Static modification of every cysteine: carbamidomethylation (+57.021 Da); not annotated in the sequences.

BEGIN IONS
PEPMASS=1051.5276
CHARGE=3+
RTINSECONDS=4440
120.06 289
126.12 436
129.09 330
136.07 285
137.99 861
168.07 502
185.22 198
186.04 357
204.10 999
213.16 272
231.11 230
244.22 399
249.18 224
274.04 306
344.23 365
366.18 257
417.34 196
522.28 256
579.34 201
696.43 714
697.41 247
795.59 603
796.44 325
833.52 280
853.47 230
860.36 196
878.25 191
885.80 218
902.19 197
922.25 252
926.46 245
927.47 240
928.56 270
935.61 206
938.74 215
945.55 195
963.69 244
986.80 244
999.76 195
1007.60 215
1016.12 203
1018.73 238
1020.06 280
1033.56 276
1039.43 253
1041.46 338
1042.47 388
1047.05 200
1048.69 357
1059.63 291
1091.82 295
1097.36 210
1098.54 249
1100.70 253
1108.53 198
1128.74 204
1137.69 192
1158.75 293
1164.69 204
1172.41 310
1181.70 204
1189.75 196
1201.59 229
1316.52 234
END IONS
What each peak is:
y2 +PK: 244.22
y6: 696.43
y7 +H: 833.52
y7++: 417.34
y9 +LL: 1059.63
y10 +V: 1158.75
y15++: 853.47
y17++ +AI: 945.55
y19++ +YF: 1100.70
b2 +FT: 249.18
b4 +LC: 522.28
y1-H2O: 129.09
y8-H2O: 928.56
b2-H2O: 231.11
b3-H2O: 344.23
b9-H2O: 1098.54
y23++ or b11-H2O: 1316.52
immonium F: 120.06
immonium Y: 136.07
y6 M+1: 697.41
Peptide candidates:
#1 FTLCPNGYYFAIDPN(deam)GYVLLHPNLQPK - more likely than not, 70%
#2 FTLCPNGYYFAIDPNGYVLLHPNLQPK picked at isotope +1 - less likely, 15%
#3 another sequence or form - less likely, 15%
The extra dalton could be deamidation or an isotope peak.
Source protein: Voltage-dependent calcium channel subunit alpha-2/delta-1 (CACNA2D1, P54289)
Position in protein: 504-530
Organism: Homo sapiens
Precursor neutral mass: 3151.561 Da

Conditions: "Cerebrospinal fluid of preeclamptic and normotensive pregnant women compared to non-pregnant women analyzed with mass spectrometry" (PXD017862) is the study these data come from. Sample: Homo sapiens. The sample: material: cerebrospinal fluid; clinical group: non-pregnant. The proteins had been digested by trypsin. The peptide ions were fragmented by HCD; the mass spectrometer was Orbitrap Fusion Lumos. Fragment m/z values are accurate only to about 0.5.